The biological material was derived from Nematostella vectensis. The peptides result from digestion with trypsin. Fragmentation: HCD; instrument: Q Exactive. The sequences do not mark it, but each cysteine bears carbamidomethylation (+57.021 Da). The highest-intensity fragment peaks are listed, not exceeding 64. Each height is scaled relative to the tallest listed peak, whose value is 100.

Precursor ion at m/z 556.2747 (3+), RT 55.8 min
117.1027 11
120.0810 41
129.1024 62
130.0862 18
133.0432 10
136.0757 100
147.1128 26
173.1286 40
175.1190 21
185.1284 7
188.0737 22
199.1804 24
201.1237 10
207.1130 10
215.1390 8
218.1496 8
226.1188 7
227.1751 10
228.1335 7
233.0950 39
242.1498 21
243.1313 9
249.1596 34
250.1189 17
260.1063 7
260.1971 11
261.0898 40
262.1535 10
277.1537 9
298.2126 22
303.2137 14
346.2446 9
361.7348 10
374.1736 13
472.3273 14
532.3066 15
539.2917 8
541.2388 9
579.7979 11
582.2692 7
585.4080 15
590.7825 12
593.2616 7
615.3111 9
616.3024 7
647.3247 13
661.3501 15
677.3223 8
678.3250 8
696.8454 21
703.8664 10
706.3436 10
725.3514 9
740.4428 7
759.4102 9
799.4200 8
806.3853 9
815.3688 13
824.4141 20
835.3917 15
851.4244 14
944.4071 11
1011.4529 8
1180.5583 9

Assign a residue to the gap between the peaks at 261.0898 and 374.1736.
Peak-to-peak difference 113.0838; matches leucine or isoleucine (L/I), residue mass 113.0841.

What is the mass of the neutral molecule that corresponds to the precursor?
1665.802 Da = 3 × (m/z − 1.00728).

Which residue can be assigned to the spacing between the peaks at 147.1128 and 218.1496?
It works out to 71.0368, which fits alanine (A) (residue mass 71.0371).

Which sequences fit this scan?
MELINNQYEADKAK
Estimated confidence: 0.99

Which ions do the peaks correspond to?
immonium Y (136.08), y1-H2O (129.10), b2 (261.09), a2 (233.10), y1 (147.11), y7 (824.41), y1-NH3 (130.09), y6 (661.35), y5 (532.31), b3 (374.17), y11^2 (647.32), y10^2 (590.78), y2-NH3 (201.12), y12^2 (703.87), y10 (1180.56), y3 (346.24), y2 (218.15), y10-NH3^2 (582.27)

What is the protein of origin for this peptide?
Coiled-coil domain-containing protein 93 (NEMVEDRAFT_v1g90329, A7RQW5), residues 421 to 434.

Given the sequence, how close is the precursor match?
Since the calculated m/z is 556.2750, the error works out to -0.6 ppm.

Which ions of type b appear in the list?
b2 and b3.

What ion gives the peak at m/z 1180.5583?
m/z: 1180.5583 | Ion: y10 | Description: the last 10 residues (NNQYEADKAK), charge 1+